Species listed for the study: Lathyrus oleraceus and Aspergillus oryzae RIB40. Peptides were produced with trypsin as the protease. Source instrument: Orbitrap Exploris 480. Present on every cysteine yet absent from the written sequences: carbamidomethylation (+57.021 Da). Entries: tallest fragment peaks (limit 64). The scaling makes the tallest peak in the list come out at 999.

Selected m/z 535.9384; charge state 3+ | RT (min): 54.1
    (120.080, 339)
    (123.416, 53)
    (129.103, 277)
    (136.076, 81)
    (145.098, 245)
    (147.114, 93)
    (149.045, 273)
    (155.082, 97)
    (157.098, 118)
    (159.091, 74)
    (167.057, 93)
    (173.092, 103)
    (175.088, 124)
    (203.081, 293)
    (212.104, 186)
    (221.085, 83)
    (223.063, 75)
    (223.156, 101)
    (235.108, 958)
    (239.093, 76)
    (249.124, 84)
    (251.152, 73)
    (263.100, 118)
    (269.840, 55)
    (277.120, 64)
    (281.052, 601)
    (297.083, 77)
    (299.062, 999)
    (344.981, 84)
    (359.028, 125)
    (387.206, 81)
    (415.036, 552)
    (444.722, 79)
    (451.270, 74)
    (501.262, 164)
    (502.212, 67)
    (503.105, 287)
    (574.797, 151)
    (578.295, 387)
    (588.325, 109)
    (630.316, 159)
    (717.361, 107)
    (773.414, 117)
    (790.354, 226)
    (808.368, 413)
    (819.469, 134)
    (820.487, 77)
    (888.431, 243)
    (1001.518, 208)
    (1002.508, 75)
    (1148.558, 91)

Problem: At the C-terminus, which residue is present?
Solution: R, arginine.

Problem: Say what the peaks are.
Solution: y3 = 451.270, y4 = 588.325, y6 = 773.414, y6²⁺ = 387.206, y7 = 888.431, y7²⁺ = 444.722, y8 = 1001.518, y8²⁺ = 501.262, y9²⁺ = 574.797, y12²⁺ = 717.361, b2 = 173.092, y10-H2O²⁺ = 630.316, b2-H2O = 155.082, b3-H2O = 212.104, a2 = 145.098, imm(F) = 120.080, imm(Y) = 136.076

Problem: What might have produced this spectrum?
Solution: {"ATGVEFLDGQHLYR": "firm, 99%"}

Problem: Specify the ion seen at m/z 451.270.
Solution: The ion y3 gives the peak at m/z 451.270; it corresponds to the last 3 residues (LYR), charge 1+.

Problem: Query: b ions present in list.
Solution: b2.

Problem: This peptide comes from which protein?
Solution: DNA, SC113 (AO090120000309, Q2U6B3, Aspergillus oryzae), residues 311 to 324.